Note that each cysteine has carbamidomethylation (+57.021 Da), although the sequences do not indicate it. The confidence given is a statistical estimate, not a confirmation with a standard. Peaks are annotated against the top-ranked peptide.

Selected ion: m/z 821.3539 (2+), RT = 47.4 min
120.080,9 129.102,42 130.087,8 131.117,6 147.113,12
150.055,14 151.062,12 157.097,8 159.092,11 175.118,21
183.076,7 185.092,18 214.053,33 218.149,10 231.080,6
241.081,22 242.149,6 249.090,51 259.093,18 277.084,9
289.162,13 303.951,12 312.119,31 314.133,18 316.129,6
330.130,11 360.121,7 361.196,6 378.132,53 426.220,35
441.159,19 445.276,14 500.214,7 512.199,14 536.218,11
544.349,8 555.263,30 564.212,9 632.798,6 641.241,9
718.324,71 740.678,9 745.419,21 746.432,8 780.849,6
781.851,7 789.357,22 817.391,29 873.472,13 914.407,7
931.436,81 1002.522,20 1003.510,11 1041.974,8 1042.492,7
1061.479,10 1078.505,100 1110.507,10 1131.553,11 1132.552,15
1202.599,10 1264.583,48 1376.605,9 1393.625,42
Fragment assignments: 175.118 = y1, 289.162 = y2, 426.220 = y3, 555.263 = y4, 718.324 = y5, 817.391 = y6, 931.436 = y7, 1078.505 = y8, 1264.583 = y9, 632.798 = y9(2+), 1393.625 = y10, 249.090 = b2, 378.132 = b3, 564.212 = b4, 914.407 = y7-NH3, 1061.479 = y8-NH3, 1376.605 = y10-NH3, 185.092 = b2-CH4SO, 231.080 = b2-H2O, 314.133 = b3-CH4SO, 360.121 = b3-H2O, 500.214 = b4-CH4SO, 536.218 = a4, 789.357 = precursor-CH4SO(2+), 277.084 = M[Oxidation]E internal, 316.129 = EW internal, 120.080 = immonium F, 159.092 = immonium W
Matches: {"TM[Oxidation]EWFNVYEHNR": "90%"}
Chemical formula: C73H100N20O22S; Matched intensity: 61%; Protein match: Myosin-binding protein C, fast-type (Mybpc2, Q5XKE0); Protein positions: 971-982; Species: Mus musculus; Observed mass: 1640.693 Da

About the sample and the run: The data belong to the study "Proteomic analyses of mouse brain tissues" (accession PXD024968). Material from Mus musculus was analysed. Digestion protease: trypsin. The instrument in this experiment was Q Exactive HF; ions were fragmented by HCD.